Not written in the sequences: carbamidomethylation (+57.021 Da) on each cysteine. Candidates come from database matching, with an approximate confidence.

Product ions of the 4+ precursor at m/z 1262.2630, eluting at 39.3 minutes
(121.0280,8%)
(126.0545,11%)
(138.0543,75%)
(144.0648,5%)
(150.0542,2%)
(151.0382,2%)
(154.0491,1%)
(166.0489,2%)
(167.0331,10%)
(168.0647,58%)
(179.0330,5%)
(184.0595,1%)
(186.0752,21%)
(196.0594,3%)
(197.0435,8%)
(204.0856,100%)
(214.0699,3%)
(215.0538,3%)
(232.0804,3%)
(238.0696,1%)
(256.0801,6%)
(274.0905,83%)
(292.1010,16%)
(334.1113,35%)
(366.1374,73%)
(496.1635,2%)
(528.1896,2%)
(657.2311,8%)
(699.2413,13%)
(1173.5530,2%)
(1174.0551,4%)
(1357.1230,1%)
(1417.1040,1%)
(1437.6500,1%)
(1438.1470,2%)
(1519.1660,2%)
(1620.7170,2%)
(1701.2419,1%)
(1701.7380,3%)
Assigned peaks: no assignments
Proposed peptide: no confident match
Precursor neutral mass: 5045.023 Da

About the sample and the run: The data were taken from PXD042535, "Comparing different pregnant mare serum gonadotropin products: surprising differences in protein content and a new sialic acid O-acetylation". Sampled organism(s): Equus caballus. Recorded for this sample: material: pregnant mare serum gonadotropin product; product: company B. Enzyme used for proteolysis: trypsin. MS used: Q Exactive.